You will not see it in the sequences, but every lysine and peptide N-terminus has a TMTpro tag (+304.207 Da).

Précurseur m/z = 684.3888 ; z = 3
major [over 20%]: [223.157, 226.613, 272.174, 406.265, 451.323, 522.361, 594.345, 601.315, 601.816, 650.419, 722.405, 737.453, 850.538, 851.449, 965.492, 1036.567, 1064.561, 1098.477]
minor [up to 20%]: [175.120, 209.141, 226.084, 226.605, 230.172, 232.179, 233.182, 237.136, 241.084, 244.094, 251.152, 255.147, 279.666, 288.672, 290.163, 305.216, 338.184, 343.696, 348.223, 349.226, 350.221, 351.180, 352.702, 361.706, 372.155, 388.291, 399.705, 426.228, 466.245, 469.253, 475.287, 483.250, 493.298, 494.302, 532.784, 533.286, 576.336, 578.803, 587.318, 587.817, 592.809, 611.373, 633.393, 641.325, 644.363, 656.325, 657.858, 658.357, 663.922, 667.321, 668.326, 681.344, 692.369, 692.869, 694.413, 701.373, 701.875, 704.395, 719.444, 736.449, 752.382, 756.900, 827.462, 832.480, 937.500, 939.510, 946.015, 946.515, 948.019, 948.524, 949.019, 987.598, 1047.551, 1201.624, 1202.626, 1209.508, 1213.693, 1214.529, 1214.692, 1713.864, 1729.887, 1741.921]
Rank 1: TSTQENVHLSQAK
How sure: 0.99
PTMs: only the fixed ones | Precursor error: +6.9 ppm | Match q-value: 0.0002 | Protein: Membrane-bound glycerophospholipid O-acyltransferase 2 (Mboat2, Q8R3I2) | Observed mass: 2050.145 Da | Residues the ladder does not order: none
Fragment assignments: y1 = 451.323, y2 = 522.361, y3 = 650.419, y4 = 737.453, y5 = 850.538, y6 = 987.598, y6^2 = 494.302, b1 = 406.265, b2 = 493.298, b3 = 594.345, b4 = 722.405, b5 = 851.449, b6 = 965.492, b7 = 1064.561, b8 = 1201.624, b8^2 = 601.315, b9^2 = 657.858, b10^2 = 701.373, y3-NH3 = 633.393, y4-H2O = 719.444, b2-H2O = 475.287, b3-H2O = 576.336, b4-H2O = 704.395, b10-H2O^2 = 692.369, a4 = 694.413, a6 = 937.500, a7 = 1036.567, internal-VH-CO = 209.141, internal-HL-CO = 223.157, internal-EN-H2O = 226.084, internal-VH = 237.136, internal-EN = 244.094, internal-HL = 251.152, internal-HLS = 338.184, internal-VHL = 350.221, internal-NVH = 351.180, internal-QEN = 372.155, internal-HLSQ = 466.245, cleaved tag = 305.216, b8^2 iso1 = 601.816, b9^2 iso1 = 658.357, b10-H2O^2 iso1 = 692.869, b8 iso1 = 1202.626

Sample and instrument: The specimen is from Mus musculus. Recorded for this sample: run type: fraction series; material: neocortex; fraction: basic pH fraction 64. The peptides come from proteins digested with trypsin. Measured on Orbitrap Exploris 480 (HCD).